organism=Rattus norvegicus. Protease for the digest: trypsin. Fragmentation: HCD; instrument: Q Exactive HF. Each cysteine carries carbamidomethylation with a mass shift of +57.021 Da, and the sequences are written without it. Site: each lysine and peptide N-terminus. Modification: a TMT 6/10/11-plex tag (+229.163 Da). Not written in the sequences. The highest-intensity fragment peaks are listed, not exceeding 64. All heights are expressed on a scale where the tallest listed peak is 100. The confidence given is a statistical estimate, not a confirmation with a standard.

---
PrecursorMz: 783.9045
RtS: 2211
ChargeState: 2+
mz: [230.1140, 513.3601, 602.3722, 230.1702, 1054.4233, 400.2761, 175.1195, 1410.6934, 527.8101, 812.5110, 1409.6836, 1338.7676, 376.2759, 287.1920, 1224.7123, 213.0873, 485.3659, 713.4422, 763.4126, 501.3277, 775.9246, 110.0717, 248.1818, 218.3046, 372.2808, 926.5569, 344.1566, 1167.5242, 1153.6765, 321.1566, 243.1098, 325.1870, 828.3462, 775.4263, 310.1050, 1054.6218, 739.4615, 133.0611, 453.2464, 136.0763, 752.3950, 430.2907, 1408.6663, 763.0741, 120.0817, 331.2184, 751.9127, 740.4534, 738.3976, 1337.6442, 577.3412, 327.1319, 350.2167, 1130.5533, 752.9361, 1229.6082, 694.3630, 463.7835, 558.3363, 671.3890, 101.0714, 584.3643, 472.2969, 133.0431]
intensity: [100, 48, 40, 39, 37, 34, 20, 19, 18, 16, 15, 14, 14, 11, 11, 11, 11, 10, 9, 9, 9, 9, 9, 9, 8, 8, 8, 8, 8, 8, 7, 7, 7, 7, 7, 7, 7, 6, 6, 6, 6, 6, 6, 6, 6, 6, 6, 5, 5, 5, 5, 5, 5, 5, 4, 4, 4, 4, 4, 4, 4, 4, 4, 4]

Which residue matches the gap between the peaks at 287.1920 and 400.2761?
That is a gap of 113.0841, so it matches leucine or isoleucine (L/I) (residue mass 113.0841).

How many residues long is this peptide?
11 residues in total.

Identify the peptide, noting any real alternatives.
* GLIPECCAVYR: 99%

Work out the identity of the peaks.
ion	m/z
y1	175.1195
y6	828.3462
y9	1167.5242
b1	287.1920
b2	400.2761
b3	513.3601
b5	739.4615
b8	1130.5533
b9	1229.6082
y2-NH3	321.1566
a2	372.2808
a3	485.3659
immonium C(cam)	133.0431
immonium Y	136.0763
tag ion	230.1702

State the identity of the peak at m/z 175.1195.
m/z 175.1195 represents y1, namely the last residue (R), charge 1+.